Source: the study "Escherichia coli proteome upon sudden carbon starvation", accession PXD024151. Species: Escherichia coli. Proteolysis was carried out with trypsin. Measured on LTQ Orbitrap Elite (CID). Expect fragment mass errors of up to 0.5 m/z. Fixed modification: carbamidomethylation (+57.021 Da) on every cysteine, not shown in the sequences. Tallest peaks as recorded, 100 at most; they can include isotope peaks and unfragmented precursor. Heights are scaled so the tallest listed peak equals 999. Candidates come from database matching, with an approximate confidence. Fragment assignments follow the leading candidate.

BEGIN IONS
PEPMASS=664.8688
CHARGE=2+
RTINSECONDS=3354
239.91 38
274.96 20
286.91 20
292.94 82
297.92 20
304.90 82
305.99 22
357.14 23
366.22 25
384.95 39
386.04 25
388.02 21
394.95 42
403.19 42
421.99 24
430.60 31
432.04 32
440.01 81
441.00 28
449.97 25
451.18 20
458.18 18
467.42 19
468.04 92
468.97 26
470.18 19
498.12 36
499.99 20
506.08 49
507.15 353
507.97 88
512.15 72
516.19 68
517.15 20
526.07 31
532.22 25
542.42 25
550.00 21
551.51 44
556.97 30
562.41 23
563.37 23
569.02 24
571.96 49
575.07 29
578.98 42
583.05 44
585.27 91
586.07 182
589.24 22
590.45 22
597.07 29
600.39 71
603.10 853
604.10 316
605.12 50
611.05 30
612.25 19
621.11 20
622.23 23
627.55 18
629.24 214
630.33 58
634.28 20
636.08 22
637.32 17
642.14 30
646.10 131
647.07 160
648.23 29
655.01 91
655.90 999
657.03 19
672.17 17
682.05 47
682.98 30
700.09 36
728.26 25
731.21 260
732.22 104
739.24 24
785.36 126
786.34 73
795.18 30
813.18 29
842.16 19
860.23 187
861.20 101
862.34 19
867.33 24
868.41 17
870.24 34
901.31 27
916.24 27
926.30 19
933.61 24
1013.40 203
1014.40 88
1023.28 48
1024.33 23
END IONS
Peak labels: 403.19 -> y3, 629.24 -> y5, 728.26 -> y6, 785.36 -> y7, 1013.40 -> y9, 507.15 -> y9^2, 700.09 -> b7, 813.18 -> b8, 297.92 -> b3-H2O, 394.95 -> b4-H2O, 526.07 -> b5-H2O, 583.05 -> b6-H2O, 682.05 -> b7-H2O, 795.18 -> b8-H2O, 655.90 -> parent-H2O^2, 630.33 -> y5 13C, 786.34 -> y7 13C, 1014.40 -> y9 13C
Possible identities:
1. EGEPMGVIIQKK: near certain
Modified residues: none; Molecular formula: C58H101N15O18S; Cleavages seen: 6 of 11; Protein's organism: Escherichia coli; Precursor neutral mass: 1327.723 Da